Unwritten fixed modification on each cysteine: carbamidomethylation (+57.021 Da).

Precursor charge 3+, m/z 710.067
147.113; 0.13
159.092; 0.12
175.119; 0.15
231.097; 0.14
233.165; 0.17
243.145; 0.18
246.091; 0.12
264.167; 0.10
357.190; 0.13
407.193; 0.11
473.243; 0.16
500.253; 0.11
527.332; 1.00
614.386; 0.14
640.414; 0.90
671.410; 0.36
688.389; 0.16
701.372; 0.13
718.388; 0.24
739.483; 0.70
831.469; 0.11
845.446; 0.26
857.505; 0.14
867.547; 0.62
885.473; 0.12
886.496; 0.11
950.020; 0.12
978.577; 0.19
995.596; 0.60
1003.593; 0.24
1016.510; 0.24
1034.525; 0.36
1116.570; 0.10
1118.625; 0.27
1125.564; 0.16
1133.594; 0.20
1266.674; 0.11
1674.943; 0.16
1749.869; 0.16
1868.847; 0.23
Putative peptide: NKNPPPDVTAVQQVLPAIAR
Posterior probability: 99%
Chemical formula: C94H158N28O28 | Calculated monoisotopic mass: 2127.1800 Da | Bonds covered: 11 of 19 | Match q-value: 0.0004 | Protein: Importin subunit alpha (NEMVEDRAFT_v1g195115, A7T055) | Residues: 229-248 | Organism: Nematostella vectensis | Measured neutral mass: 2127.179 Da | Residues whose order the peaks leave open: N1-K2, P5-A10, P16-A17, I18-A19
Peak annotations: 175.119 (y(1)), 243.145 (b(2)), 264.167 (y(5)++), 357.190 (b(3)), 407.193 (PPPD internal), 473.243 (b(9)-H2O++), 527.332 (y(5)), 640.414 (y(6)), 739.483 (y(7)), 867.547 (y(8)), 885.473 (b(17)++), 886.496 (y(17)++), 978.577 (y(9)-NH3), 995.596 (y(9)), 1016.510 (b(10)-H2O), 1034.525 (b(10)), 1116.570 (b(11)-NH3), 1133.594 (b(11)), 1674.943 (y(16))

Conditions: The sample analysed here came from Nematostella vectensis. Proteolysis was carried out with trypsin. Measurements were performed with Q Exactive as the instrument. The peak lists were processed by MaxQuant, which moves fragments of known charge to their 1+ m/z.